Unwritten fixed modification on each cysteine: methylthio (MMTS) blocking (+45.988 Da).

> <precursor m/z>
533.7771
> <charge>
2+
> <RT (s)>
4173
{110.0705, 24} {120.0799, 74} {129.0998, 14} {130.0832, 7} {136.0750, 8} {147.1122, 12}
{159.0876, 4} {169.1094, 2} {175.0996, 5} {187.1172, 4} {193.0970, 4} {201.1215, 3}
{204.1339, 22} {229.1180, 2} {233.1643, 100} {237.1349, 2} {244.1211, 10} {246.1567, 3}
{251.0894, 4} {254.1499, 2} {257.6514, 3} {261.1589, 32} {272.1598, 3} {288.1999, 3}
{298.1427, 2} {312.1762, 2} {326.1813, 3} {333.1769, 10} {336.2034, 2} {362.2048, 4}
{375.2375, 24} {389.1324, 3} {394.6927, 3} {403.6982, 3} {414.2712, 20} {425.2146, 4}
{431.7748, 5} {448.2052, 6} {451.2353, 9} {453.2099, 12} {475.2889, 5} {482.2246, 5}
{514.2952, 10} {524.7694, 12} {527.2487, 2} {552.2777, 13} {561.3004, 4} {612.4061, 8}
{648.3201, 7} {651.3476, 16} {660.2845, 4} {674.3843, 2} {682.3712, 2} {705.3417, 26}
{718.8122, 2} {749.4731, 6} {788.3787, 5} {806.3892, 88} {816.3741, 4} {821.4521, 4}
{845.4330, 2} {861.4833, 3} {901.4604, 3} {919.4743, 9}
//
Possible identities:
- FLTGLSDADK, 90%
Modifications: none
Molecular formula: C47H75N11O17
Precursor mass error: +5.1 ppm
Backbone bonds with an ion: 7 of 9
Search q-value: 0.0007
Protein's organism: Heligmosomoides polygyrus
Termini: one end was not made by the enzyme
Fragment matches: immonium F (120.0799), y1 (147.1122), internal LS (201.1215), a2 (233.1643), internal LTG-H2O (254.1499), b2 (261.1589), internal LTG (272.1598), y3 (333.1769), b3 (362.2048), internal SDAD (389.1324), y8-H2O^2 (394.6927), y8^2 (403.6982), y4 (448.2052), y9-H2O^2 (451.2353), prec-H2O^2 (524.7694), y6 (648.3201), y7 (705.3417), y8-H2O (788.3787), y8 (806.3892), y9-H2O (901.4604), y9 (919.4743)

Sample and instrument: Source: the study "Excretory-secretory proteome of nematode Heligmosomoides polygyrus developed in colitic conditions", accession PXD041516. The sample material stems from Heligmosomoides polygyrus bakeri. Experimental condition: material: excretory-secretory products; time: L4 stage (6 days post infection). Peptides were produced with trypsin as the protease. The mass spectrometer was LTQ Orbitrap Elite.